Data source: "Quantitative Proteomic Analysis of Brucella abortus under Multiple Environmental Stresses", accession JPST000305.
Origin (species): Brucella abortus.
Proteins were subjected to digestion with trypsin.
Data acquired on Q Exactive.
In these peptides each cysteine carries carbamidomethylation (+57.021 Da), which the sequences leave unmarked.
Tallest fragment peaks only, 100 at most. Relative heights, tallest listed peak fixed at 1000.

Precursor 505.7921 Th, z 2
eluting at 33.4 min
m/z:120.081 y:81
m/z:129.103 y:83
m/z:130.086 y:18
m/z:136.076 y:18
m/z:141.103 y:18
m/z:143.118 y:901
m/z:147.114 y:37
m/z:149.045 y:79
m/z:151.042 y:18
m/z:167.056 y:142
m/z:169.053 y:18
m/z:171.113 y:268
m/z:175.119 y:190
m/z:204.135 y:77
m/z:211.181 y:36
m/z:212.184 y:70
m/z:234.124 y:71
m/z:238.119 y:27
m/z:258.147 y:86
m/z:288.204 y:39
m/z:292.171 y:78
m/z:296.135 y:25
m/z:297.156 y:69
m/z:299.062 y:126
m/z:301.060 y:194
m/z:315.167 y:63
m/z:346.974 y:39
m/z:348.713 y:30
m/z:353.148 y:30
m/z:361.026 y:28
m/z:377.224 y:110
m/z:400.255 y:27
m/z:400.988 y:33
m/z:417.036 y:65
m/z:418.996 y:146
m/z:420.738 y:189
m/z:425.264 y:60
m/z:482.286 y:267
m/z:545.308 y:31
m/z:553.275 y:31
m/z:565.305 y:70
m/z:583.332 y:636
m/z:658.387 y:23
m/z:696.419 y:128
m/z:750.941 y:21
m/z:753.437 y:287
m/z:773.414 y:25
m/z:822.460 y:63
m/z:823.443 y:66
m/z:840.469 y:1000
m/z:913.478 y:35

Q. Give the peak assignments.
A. 175.119 -> y1, 288.204 -> y2, 425.264 -> y3, 482.286 -> y4, 583.332 -> y5, 292.171 -> y5 2+, 696.419 -> y6, 348.713 -> y6 2+, 753.437 -> y7, 377.224 -> y7 2+, 840.469 -> y8, 420.738 -> y8 2+, 171.113 -> b2, 258.147 -> b3, 315.167 -> b4, 822.460 -> y8-H2O, 823.443 -> y8-NH3, 297.156 -> b4-H2O, 143.118 -> a2, 296.135 -> int(TGH)

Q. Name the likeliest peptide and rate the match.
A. GISGLTGHLR (confidence 99%)

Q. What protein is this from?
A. 3-oxoacyl-[acyl-carrier-protein] synthase 1 (BruAb1_0866, Q57DQ2), residues 327 to 336.

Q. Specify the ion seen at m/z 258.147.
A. The ion at m/z 258.147 is b3, corresponding to the first 3 residues (GIS), charge 1+.

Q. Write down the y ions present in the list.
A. y1, y2, y3, y4, y5, y6, y7 and y8.